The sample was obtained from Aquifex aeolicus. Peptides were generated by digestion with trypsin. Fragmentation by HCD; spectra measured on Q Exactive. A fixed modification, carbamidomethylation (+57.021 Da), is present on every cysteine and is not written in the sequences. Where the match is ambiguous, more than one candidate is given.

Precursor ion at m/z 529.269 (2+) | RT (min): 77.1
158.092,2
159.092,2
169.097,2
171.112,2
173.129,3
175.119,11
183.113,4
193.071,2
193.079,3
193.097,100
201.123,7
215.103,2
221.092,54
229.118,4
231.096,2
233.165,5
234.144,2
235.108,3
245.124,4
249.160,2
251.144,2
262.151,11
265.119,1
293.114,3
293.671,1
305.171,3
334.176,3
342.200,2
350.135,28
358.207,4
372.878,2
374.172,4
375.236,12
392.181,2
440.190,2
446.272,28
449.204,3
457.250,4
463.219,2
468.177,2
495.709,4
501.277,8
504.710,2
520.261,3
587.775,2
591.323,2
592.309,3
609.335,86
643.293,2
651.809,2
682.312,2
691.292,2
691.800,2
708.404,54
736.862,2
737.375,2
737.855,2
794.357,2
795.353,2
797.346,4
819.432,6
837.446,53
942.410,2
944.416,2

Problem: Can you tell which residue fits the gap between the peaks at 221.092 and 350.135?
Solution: Observed 129.043, residue mass 129.043, matched to glutamate (E).

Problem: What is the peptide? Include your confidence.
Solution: GYEVYALSR, high

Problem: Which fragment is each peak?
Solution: y1-NH3 (158.092), internal LS-CO (173.129), y1 (175.119), internal LS-H2O (183.113), a2 (193.097), internal LS (201.123), b2 (221.092), internal EV (229.118), internal YA (235.108), y2-NH3 (245.124), y2 (262.151), internal YE-CO (265.119), internal YE (293.114), y5++ (305.171), internal VYA (334.176), b3 (350.135), y3-NH3 (358.207), internal YEV-H2O (374.172), y3 (375.236), internal YEV (392.181), y4 (446.272), b4 (449.204), internal EVYA (463.219), parent-H2O++ (520.261), y5-H2O (591.323), y5-NH3 (592.309), y5 (609.335), y6 (708.404), y7-H2O (819.432), y7 (837.446)

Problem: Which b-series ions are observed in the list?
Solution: b2, b3 and b4.

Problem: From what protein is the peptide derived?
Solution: Alcohol dehydrogenase (adh2, O67285), residues 24 to 32.

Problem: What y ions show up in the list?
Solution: y1, y2, y3, y4, y5, y6 and y7.

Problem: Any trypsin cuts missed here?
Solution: No, none.